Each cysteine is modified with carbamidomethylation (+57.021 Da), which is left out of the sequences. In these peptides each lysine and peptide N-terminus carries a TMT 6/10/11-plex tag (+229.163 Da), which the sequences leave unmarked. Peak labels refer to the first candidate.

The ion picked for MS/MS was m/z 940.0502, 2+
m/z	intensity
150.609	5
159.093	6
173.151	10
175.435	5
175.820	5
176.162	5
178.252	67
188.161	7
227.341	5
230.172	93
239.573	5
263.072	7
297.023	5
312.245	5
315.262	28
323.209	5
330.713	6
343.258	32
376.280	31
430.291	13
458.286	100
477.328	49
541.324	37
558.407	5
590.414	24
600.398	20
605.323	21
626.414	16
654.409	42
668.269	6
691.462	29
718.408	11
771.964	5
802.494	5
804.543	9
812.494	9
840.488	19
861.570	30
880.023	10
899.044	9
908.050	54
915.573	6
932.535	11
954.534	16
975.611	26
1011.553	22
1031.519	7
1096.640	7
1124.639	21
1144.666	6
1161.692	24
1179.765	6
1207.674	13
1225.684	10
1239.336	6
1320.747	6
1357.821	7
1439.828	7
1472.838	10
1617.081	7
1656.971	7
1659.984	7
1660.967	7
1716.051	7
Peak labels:
376.280	y1 +K
477.328	y2 +T
590.414	y3 +I
691.462	y4 +T
804.543	y5 +L
861.570	y6 +G
975.611	y7 +N
1161.692	y8 +W
343.258	b1 +I
458.286	b2 +D
605.323	b3 +M(+15.99)
718.408	b4 +I
1144.666	y8-NH3
1357.821	y10-CH4SO
1472.838	y11-CH4SO
541.324	b3-CH4SO
654.409	b4-CH4SO
840.488	b5-CH4SO
954.534	b6-CH4SO
1011.553	b7-CH4SO
1124.639	b8-CH4SO
1225.684	b9-CH4SO
1439.828	b11-CH4SO
315.262	a1
430.291	a2
908.050	precursor-CH4SO++
159.093	immonium W
230.172	whole tag
Candidate: IDM(+15.99)IWNGLTITK 0.99
Modified residues: oxidation on M3 | Calculated mass: 1878.0691 Da | Bonds covered: 11 of 11 | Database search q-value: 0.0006 | Precursor neutral mass: 1878.086 Da | Residues whose order the peaks leave open: none

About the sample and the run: The analysed material came from Desulfitobacterium hafniense DCB-2. Sample conditions: strain: DCB-2; material: cells; extract: OFF-Gel peptide fraction; fraction: 07. Peptides were generated by digestion with trypsin. Instrument: Orbitrap Fusion Lumos (fragmentation by HCD).